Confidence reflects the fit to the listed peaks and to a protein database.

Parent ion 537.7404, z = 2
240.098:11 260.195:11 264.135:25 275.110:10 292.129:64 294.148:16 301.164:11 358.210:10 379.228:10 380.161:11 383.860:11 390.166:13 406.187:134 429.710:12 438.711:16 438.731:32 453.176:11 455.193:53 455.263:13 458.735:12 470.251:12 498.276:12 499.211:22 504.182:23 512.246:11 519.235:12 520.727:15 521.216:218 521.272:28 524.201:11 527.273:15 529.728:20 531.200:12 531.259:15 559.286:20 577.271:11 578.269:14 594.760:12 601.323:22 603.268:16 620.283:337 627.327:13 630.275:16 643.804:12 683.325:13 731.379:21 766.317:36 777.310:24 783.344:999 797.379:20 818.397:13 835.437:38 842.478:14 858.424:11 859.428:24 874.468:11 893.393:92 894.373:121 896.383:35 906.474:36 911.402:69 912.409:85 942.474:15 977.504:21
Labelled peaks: 406.187 y3+ +C[Propionamide]GR, 521.216 y4+ +D, 620.283 y5+ +V, 783.344 y6+ +Y, 911.402 y7+ +Q, 292.129 b2+ +YQ, 455.193 b3+ +Y, 504.182 y4-NH3+, 766.317 y6-NH3+, 893.393 y7-H2O+, 894.373 y7-NH3+, 264.135 a2+
Plausible peptides:
1. YQYVDC[Propionamide]GR (confidence 0.99)
PTMs: propionamide on C6
Chemical formula: C46H67N13O15S
Theoretical neutral mass: 1073.4600 Da
Mass error: +5.8 ppm
Share of listed intensity explained: 70%
Cleavages seen: 5 of 7
Source protein: Transmembrane protein 106B (TMEM106B, Q9NUM4)
Protein positions: 248-255
Protein's organism: Homo sapiens
Measured neutral mass: 1073.466 Da
Stretches of unproven order: C6-R8

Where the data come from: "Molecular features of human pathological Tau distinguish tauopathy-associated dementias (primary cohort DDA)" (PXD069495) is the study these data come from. Source organism: Homo sapiens. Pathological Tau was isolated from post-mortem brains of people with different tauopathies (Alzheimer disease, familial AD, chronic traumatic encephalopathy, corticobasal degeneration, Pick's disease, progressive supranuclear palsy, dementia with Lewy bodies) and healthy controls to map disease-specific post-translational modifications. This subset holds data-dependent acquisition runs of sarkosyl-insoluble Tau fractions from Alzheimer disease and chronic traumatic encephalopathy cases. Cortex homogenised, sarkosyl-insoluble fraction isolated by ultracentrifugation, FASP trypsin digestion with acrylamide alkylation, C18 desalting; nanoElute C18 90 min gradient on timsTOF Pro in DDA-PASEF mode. Sample details: material: cerebral cortex; clinical group: chronic traumatic encephalopathy; extract: sarkosyl-insoluble fraction. Protease: trypsin. Recorded on timsTOF Pro.